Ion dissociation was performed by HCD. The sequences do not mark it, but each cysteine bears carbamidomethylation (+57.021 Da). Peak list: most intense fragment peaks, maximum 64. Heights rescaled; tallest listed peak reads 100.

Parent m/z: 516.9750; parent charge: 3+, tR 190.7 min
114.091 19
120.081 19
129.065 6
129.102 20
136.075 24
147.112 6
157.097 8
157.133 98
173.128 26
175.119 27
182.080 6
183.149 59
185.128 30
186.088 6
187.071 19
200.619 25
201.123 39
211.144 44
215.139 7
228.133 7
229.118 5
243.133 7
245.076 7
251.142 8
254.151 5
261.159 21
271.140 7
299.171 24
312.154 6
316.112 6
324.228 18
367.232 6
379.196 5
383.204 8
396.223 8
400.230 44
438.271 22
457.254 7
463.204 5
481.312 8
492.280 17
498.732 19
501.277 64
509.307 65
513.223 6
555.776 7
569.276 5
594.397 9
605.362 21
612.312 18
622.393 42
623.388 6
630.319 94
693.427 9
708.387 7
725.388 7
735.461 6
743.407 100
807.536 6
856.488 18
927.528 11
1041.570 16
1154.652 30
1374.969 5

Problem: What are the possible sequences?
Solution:
#1 ALPILNALLETPQR	0.99

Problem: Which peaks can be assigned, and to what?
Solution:
157.13 → a2
175.12 → y1
183.15 → int(LP-CO)
185.13 → b2
186.09 → int(NA)
200.62 → y3^2+
211.14 → int(LP)
215.14 → int(LE-CO)
228.13 → int(LN)
243.13 → int(LE)
251.14 → y4^2+
299.17 → int(LNA)
324.23 → int(LPI)
383.20 → y3-NH3
400.23 → y3
438.27 → int(PILN)
501.28 → y4
509.31 → int(PILNA)
594.40 → a6
605.36 → b6-NH3
612.31 → y5-H2O
622.39 → b6
630.32 → y5
693.43 → b7
725.39 → y6-H2O
743.41 → y6
856.49 → y7
927.53 → y8
1041.57 → y9
1154.65 → y10

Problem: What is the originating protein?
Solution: Probable ATP-dependent RNA helicase DDX47 (DDX47, Q9H0S4), residues 79 to 92.

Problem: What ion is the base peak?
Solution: The ion y6 gives the peak at m/z 743.407; it corresponds to the last 6 residues (LETPQR), charge 1+.